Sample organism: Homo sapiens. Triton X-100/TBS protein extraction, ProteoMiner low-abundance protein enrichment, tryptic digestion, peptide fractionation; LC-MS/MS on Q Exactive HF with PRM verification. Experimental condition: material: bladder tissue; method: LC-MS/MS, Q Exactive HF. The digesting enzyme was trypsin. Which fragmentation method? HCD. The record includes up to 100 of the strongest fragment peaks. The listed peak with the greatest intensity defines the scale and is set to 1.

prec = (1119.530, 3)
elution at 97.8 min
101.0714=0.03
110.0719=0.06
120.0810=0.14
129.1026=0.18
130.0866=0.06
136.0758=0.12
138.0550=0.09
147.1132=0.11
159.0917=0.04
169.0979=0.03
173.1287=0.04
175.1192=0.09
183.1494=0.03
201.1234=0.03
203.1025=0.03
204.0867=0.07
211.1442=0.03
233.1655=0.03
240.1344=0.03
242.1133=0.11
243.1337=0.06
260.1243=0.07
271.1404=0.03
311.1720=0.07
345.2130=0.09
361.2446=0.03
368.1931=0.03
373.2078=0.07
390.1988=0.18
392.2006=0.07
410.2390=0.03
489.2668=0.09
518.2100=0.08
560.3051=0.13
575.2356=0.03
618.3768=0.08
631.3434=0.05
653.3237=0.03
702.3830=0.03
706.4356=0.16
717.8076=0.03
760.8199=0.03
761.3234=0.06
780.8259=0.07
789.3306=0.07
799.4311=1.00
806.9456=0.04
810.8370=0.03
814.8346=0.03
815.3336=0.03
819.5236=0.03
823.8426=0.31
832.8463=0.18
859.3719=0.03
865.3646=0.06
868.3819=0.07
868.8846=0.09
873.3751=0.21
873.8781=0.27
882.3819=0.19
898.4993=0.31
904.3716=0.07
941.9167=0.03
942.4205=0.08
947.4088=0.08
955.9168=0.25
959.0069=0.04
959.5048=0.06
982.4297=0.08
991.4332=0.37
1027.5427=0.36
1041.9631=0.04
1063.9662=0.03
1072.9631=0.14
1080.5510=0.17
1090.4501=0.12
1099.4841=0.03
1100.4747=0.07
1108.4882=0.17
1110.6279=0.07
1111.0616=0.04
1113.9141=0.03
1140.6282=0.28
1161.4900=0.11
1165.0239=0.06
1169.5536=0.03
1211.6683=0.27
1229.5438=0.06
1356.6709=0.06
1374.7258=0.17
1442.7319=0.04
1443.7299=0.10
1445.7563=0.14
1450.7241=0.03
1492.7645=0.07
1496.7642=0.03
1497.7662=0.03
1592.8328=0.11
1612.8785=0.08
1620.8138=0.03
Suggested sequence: DGAHHGPTMWAGTNSGSVFAYALEVPAAAVGGEK at M+1, very likely
Modified residues: none; Elemental formula: C148H219N41O47S; Monoisotopic mass: 3354.5728 Da; Organism: Homo sapiens; Neutral mass: 3355.568 Da (M+1 peak)
Assignments: H immonium at 110.0719 | F immonium at 120.0810 | y1-H2O at 129.1026 | y1-NH3 at 130.0866 | Y immonium at 136.0758 | y1 at 147.1132 | W immonium at 159.0917 | PA internal at 169.0979 | PAA internal at 240.1344 | LE internal at 243.1337 | PAAA internal at 311.1720 | y4 at 390.1988 | PAAAV internal at 410.2390 | y5 at 489.2668 | b5 at 518.2100 | y6 at 560.3051 | b6 at 575.2356 | y7 at 631.3434 | y8 at 702.3830 | b15^2+ at 760.8199 | b15^2+ M+1 at 761.3234 | b16-NH3^2+ at 780.8259 | b16^2+ at 789.3306 | y9 at 799.4311 | b17-H2O^2+ at 823.8426 | b17^2+ at 832.8463 | b18-H2O^2+ at 873.3751 | b18-NH3^2+ at 873.8781 | b18^2+ at 882.3819 | y10 at 898.4993 | b9 at 904.3716 | b19-NH3^2+ at 947.4088 | b19^2+ at 955.9168 | b20-H2O^2+ at 982.4297 | b20^2+ at 991.4332 | y11 at 1027.5427 | b21-H2O^2+ at 1063.9662 | b21^2+ at 1072.9631 | b10 at 1090.4501 | b22-H2O^2+ at 1099.4841 | b22^2+ at 1108.4882 | y12 at 1140.6282 | b11 at 1161.4900 | b23^2+ at 1165.0239 | y13 at 1211.6683 | b24^2+ at 1229.5438 | y14 at 1374.7258 | y15 at 1445.7563 | y16 at 1592.8328